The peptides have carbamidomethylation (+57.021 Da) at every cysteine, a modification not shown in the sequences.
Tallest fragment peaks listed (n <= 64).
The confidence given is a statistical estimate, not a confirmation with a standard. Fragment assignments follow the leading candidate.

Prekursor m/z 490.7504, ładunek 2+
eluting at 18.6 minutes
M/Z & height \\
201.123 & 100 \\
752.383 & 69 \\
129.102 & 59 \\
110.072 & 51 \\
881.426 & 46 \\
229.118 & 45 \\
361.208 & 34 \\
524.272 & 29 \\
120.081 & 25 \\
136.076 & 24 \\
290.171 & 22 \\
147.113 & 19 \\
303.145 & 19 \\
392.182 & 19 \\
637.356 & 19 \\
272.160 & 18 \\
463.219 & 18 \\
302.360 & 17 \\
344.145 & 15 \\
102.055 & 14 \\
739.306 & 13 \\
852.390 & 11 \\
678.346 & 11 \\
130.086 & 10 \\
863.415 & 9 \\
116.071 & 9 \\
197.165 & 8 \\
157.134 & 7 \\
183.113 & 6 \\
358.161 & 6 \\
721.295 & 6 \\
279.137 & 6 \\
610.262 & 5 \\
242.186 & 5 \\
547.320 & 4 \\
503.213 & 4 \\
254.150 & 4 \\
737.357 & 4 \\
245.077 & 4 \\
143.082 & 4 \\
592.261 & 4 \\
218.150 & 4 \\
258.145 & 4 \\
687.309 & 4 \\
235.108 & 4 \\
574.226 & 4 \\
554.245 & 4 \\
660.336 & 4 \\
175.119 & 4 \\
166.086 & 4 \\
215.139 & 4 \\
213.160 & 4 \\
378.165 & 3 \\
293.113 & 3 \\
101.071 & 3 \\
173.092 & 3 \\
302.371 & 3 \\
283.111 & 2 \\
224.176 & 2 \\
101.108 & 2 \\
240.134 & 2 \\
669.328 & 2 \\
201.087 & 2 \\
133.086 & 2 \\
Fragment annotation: 147.113 = y1, 290.171 = y2, 361.208 = y3, 524.272 = y4, 637.356 = y5, 752.383 = y6, 881.426 = y7, 229.118 = b2, 344.145 = b3, 129.102 = y1-H2O, 130.086 = y1-NH3, 272.160 = y2-H2O, 863.415 = y7-H2O, 201.123 = a2, 235.108 = YA internal, 245.077 = ED internal, 358.161 = EDI internal, 378.165 = YAE(me) internal, 392.182 = DIY internal, 463.219 = DIYA internal, 101.108 = Imm-K, 102.055 = Imm-E, 136.076 = Imm-Y
Peptide call: VEDIYAE(me)K (0.90)
Elemental formula: C44H69N9O16; Calculated monoisotopic mass: 979.4862 Da; Precursor mass error: +0.0 ppm; Matched intensity: 67%; Bonds covered: 7 of 7; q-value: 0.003; Precursor neutral mass: 979.486 Da

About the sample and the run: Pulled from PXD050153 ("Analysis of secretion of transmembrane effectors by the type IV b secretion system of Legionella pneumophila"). Species sampled: Legionella pneumophila. Enzyme: trypsin. The spectra come from Q Exactive, and fragmentation was by HCD.